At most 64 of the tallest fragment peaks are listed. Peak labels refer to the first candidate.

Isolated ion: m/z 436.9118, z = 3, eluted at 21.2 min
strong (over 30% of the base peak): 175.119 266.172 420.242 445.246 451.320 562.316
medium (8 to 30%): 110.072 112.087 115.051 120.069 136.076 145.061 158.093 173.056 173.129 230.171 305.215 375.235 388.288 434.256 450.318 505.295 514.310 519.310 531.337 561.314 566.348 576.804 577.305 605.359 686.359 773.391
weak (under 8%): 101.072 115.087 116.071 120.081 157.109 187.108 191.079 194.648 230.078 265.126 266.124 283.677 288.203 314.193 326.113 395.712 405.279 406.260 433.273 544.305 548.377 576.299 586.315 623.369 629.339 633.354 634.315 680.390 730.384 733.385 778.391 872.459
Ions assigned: 175.119 [y1+ +R]; 531.337 [y4+ +SIR]; 266.172 [y4++]; 395.712 [y7++ +SGD]; 445.246 [y8++ +V]; 420.242 [b1+ +[+304.2071]-D]; 519.310 [b2+ +V]; 778.391 [b5+ +SGD]; 157.109 [y1-H2O+]; 158.093 [y1-NH3+]; 314.193 [y2-NH3+]; 514.310 [y4-NH3+]; 629.339 [y5-NH3+]; 686.359 [y6-NH3+]; 773.391 [y7-NH3+]; 872.459 [y8-NH3+]; 112.087 [Imm-R-NH3]; 305.215 [whole tag]
Possible sequences: {"[+304.2071]-DVSGDSIRR": "99%"}
Elemental formula: C47[13C]7H94N16[15N]2O19; Monoisotopic mass: 1307.7118 Da; Mass error: +1.3 ppm; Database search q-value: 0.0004; Precursor neutral mass: 1307.714 Da; Residues whose order the peaks leave open: S3-D5, S6-R8

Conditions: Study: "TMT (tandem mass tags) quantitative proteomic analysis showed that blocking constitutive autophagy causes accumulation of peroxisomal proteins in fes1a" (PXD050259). Organism of origin: Arabidopsis thaliana. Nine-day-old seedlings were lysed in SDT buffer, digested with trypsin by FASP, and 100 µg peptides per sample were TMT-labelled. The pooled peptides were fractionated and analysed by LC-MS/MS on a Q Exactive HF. Conditions of this sample: material: seedlings; medium: MS solid medium. Enzymatic digestion was performed using trypsin. Instrument: Q Exactive HF; fragmentation: HCD.